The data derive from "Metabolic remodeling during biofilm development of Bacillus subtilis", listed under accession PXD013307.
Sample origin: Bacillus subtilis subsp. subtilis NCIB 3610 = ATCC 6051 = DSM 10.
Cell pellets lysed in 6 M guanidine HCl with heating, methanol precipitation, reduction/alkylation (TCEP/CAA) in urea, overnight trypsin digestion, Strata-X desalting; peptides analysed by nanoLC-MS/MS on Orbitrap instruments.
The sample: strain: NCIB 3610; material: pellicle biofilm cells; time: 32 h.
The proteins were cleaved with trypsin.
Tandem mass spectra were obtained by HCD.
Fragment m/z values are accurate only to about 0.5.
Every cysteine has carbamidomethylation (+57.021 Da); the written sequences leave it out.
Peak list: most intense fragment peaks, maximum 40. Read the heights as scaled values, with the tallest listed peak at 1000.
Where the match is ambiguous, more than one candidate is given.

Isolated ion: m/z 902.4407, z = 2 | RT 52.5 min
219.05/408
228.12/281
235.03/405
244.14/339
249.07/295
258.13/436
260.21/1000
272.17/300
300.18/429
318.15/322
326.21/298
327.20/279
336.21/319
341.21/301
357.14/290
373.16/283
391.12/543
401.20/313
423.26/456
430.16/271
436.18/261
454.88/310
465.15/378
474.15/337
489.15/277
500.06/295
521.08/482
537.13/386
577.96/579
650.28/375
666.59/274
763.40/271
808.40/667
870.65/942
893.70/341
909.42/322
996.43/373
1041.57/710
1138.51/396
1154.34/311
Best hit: M[Oxidation]AGDKFDMEILNYIK, probability 99%
Calculated mass: 1802.8583 Da; Mass error: +4.7 ppm; Protein's organism: Bacillus subtilis
Assigned peaks: 260.21 = y2; 577.96 = b10 2+; 391.12 = b4; 423.26 = y3; 258.13 = b3-H2O; 219.05 = b2; 1138.51 = y9; 537.13 = y4; 650.28 = y5; 893.70 = precursor-H2O 2+; 1154.34 = b10; 373.16 = b4-H2O; 763.40 = y6